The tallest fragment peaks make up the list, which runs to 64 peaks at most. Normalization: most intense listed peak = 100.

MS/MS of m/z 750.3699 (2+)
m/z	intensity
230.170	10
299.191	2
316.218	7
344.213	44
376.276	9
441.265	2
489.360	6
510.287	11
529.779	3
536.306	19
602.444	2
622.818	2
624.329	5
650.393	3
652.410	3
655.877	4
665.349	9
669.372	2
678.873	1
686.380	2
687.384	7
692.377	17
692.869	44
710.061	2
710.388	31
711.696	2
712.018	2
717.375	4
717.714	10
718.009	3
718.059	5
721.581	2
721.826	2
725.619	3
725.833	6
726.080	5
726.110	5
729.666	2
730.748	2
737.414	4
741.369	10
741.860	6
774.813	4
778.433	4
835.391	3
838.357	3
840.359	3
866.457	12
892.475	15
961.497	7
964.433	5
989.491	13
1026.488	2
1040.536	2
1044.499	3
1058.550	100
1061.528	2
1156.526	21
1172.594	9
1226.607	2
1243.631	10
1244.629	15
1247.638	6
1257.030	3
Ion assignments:
| m/z | ion |
|---|---|
| 1058.550 | y7-H3PO4 |
| 344.213 | b1 |
| 1156.526 | y7 |
| 536.306 | y2 |
| 892.475 | y5 |
| 866.457 | b6-H3PO4 |
| 510.287 | b3-H3PO4 |
| 741.369 | precursor-H2O++ |
| 230.170 | whole tag |
| 376.276 | y1 |
| 665.349 | y3 |
| 316.218 | a1 |
| 961.497 | y6-H3PO4 |
| 741.860 | precursor-NH3++ |
| 624.329 | b4-H3PO4 |
| 964.433 | b6 |
| 778.433 | y4 |
| 737.414 | b5-H3PO4 |
| 529.779 | y7-H3PO4++ |
| 835.391 | b5 |
| 1026.488 | b7-H3PO4 |
| 441.265 | b2 |
Rank 1: [TMT6plex]-NPS[Phospho]NIEC[Carbamidomethyl]K[TMT6plex] - 0.99
Formula: C54[13C]8H105N14[15N]2O22PS; Theoretical neutral mass: 1498.7257 Da; Error: -0.3 ppm; Backbone bonds with an ion: 7 of 7; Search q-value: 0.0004; Neutral mass: 1498.725 Da

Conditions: Derived from Plasmodium falciparum 3D7. Conditions of this sample: strain: 3D7 DiCre PP7-HA:loxP; material: schizonts (saponin-lysed parasite pellet); medium: RPMI 1640 with Albumax II in human erythrocytes; extract: SMOAC phosphopeptide enrichment, basic reversed-phase fractionation; tmt channels: vehicle (DMSO) vs rapamycin-induced PP7 disruption, 5 each; fraction: fraction 4. The protease here was trypsin. Fragmentation by CID; spectra measured on Orbitrap Eclipse.